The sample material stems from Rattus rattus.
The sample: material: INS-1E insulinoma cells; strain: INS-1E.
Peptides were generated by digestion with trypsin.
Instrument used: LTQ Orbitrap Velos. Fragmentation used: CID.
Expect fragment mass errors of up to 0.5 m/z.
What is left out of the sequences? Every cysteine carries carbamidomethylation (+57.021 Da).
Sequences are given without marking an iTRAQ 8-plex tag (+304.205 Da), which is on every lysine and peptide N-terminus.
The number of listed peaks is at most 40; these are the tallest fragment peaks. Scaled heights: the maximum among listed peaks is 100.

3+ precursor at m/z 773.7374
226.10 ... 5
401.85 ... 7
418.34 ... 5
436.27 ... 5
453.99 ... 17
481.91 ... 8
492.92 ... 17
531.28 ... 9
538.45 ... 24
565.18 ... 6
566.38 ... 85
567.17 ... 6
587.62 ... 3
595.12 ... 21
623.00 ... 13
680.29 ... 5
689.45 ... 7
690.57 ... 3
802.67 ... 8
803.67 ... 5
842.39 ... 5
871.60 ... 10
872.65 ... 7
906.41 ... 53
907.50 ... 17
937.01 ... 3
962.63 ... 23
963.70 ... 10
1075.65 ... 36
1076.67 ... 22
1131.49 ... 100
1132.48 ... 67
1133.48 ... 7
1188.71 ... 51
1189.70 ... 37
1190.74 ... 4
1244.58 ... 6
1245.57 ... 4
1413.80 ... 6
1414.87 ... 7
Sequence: LLSALCILPQPEDM[Oxidation]NER 99%
Mods: oxidation on M14; Elemental formula: C92[13C]7H167N26[15N]O32S2; Monoisotopic mass: 2318.1917 Da; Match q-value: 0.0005; Neutral mass: 2318.190 Da
Peaks accounted for:
- 565.18: y4
- 680.29: y5 +D
- 906.41: y7 +PE
- 453.99: y7^2+
- 1131.49: y9 +PQ
- 566.38: y9^2+
- 1244.58: y10 +L
- 623.00: y10^2+
- 418.34: b1 +L
- 531.28: b2 +L
- 689.45: b4 +SA
- 802.67: b5 +L
- 401.85: b5^2+
- 962.63: b6 +C
- 481.91: b6^2+
- 1075.65: b7 +I
- 538.45: b7^2+
- 1188.71: b8 +L
- 595.12: b8^2+
- 1413.80: b10 +PQ
- 842.39: y14-H2O^2+
- 690.57: b4 isotope
- 803.67: b5 isotope
- 907.50: y7 isotope
- 963.70: b6 isotope
- 1076.67: b7 isotope
- 1132.48: y9 isotope
- 1189.70: b8 isotope
- 1245.57: y10 isotope